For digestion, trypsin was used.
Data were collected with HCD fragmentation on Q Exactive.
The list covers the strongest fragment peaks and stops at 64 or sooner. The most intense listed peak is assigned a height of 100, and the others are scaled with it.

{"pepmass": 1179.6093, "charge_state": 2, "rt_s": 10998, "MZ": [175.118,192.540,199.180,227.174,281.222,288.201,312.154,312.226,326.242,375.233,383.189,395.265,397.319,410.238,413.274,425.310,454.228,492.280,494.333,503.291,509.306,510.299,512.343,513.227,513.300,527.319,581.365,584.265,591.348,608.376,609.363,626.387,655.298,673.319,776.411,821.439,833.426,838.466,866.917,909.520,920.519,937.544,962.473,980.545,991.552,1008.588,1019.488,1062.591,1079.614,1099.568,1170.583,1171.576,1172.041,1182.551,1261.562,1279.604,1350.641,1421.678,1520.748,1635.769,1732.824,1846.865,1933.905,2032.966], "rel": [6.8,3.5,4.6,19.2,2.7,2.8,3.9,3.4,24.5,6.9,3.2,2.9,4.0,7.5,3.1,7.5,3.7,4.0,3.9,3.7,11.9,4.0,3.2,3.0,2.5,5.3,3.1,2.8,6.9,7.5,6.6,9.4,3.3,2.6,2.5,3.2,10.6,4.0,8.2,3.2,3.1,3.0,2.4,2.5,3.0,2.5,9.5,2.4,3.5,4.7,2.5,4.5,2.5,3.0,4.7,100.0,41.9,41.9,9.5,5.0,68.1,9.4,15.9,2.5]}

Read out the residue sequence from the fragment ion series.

For the precursor at m/z 1179.6093 in charge state 2+, the neutral mass is 2357.204 Da.

y-ion series, C-terminus onward, starting at 19.018 (water plus a proton):
y1 175.118: +156.100 = R
y2 288.201: +113.083 = L/I
y3 375.233: +87.032 = S
y4 503.291: +128.058 = Q
y6 776.411: +273.120 = a gap that fits C(+57.02) + L/I, or S + W (order open)
y7 833.426: +57.015 = G
y8 962.473: +129.047 = E
y9 1019.488: +57.015 = G
y10 1182.551: +163.063 = Y
y11 1279.604: +97.053 = P
y12 1350.641: +71.037 = A
y13 1421.678: +71.037 = A
y14 1520.748: +99.070 = V
y15 1635.769: +115.021 = D
y16 1732.824: +97.055 = P
y17 1846.865: +114.041 = N
y18 1933.905: +87.040 = S
y19 2032.966: +99.061 = V
Beyond the last y ion, up to the whole peptide (MH+): 325.25 = unidentified residues

b ions, from the N-terminus, starting at a proton (1.007):
b2 227.174: +226.167 = possibly L/I + L/I
b3 326.242: +99.068 = V
b4 425.310: +99.068 = V
b5 512.343: +87.033 = S
b6 626.387: +114.044 = N
b8 838.466: +212.079 = a gap that fits D + P (order open)
b(n) 1079.614: +241.148 = a gap that fits L/I + Q (order open)

Sequence with mass gaps: [226.167]VVSNPDVAAPYGEG[273.120]QSLR. I and L are not distinguished.

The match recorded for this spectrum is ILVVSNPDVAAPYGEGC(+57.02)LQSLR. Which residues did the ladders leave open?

IL weighs 226.168, for the gap of 226.167.
C(+57.02)L weighs 273.115, for the gap of 273.120.
The whole peptide comes to 2357.205 Da, against 2357.204 measured.

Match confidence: 0.99
Annotation: 175.118 -> y1, 288.201 -> y2, 375.233 -> y3, 503.291 -> y4, 776.411 -> y6, 833.426 -> y7, 962.473 -> y8, 1019.488 -> y9, 1182.551 -> y10, 1279.604 -> y11, 1350.641 -> y12, 1421.678 -> y13, 1520.748 -> y14, 1635.769 -> y15, 1732.824 -> y16, 866.917 -> y16++, 1846.865 -> y17, 1933.905 -> y18, 2032.966 -> y19, 227.174 -> b2, 326.242 -> b3, 425.310 -> b4, 512.343 -> b5, 626.387 -> b6, 838.466 -> b8, 1079.614 -> b11, 494.333 -> b5-H2O, 608.376 -> b6-H2O, 609.363 -> b6-NH3, 821.439 -> b8-NH3, 199.180 -> a2, 312.154 -> int(PDV), 312.226 -> int(LVV), 383.189 -> int(PDVA), 454.228 -> int(PDVAA)